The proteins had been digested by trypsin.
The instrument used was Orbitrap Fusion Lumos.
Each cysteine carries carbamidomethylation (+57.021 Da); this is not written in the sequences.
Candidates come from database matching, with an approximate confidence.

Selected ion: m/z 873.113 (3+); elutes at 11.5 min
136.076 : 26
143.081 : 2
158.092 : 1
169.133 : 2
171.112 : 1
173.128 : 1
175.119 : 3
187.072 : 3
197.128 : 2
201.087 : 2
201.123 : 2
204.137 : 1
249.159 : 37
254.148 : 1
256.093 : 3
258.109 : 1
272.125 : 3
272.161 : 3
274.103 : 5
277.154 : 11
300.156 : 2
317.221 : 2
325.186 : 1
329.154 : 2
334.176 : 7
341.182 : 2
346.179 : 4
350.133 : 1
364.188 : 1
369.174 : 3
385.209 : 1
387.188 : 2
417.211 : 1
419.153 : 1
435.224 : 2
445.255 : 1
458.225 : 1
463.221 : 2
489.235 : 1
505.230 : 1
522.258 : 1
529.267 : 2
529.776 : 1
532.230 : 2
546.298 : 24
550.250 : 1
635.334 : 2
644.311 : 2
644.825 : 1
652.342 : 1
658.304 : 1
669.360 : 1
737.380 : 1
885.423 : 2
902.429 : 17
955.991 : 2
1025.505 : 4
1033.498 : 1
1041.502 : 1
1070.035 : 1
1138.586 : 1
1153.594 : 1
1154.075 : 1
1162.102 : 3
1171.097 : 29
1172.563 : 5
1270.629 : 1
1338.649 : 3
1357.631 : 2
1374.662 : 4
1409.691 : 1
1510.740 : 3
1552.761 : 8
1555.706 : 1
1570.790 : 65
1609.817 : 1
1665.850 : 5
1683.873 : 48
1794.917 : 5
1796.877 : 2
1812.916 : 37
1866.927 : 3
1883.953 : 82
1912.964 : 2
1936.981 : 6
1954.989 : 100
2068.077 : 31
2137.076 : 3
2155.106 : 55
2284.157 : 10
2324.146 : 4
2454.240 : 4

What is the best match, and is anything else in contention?
* YIGESLAAELPVSTQRPGSDTVGGGR (confident, 99%)

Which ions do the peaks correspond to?
1954.989 -> y20; 1883.953 -> y19; 1570.790 -> y16; 2155.106 -> y22; 1683.873 -> y17; 249.159 -> a2; 2068.077 -> y21; 1171.097 -> y24(2+); 136.076 -> Imm-Y; 546.298 -> y6; 902.429 -> y10; 277.154 -> b2; 2284.157 -> y23; 1552.761 -> y16-H2O; 334.176 -> b3; 1936.981 -> y20-H2O; 274.103 -> internal-GES; 1665.850 -> y17-H2O; 1794.917 -> b17-H2O; 1374.662 -> y14; 2324.146 -> y24-NH3; 2454.240 -> y25; 346.179 -> y4; 187.072 -> internal-GE; 256.093 -> internal-GES-H2O; 2137.076 -> y22-H2O; 272.125 -> internal-AAE; 272.161 -> internal-SLA; 1866.927 -> y19-NH3; 175.119 -> y1; 1357.631 -> y14-NH3; 329.154 -> y4-NH3; 197.128 -> internal-PV; 201.123 -> internal-SL; 387.188 -> internal-IGES; 300.156 -> internal-IGE; 435.224 -> a4; 529.267 -> y6-NH3; 463.221 -> b4; 169.133 -> internal-PV-CO; 143.081 -> internal-AA; 201.087 -> internal-AE; 1041.502 -> y11-NH3; 171.112 -> internal-IG; 522.258 -> a5; 173.128 -> internal-SL-CO; 254.148 -> internal-SLA-H2O; 445.255 -> y5; 550.250 -> b5; 385.209 -> internal-LAAE; 529.776 -> y11(2+); 737.380 -> y15(2+); 158.092 -> y1-NH3

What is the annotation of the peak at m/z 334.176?
The peak at m/z 334.176 belongs to b3, i.e. the first 3 residues (YIG), charge 1+.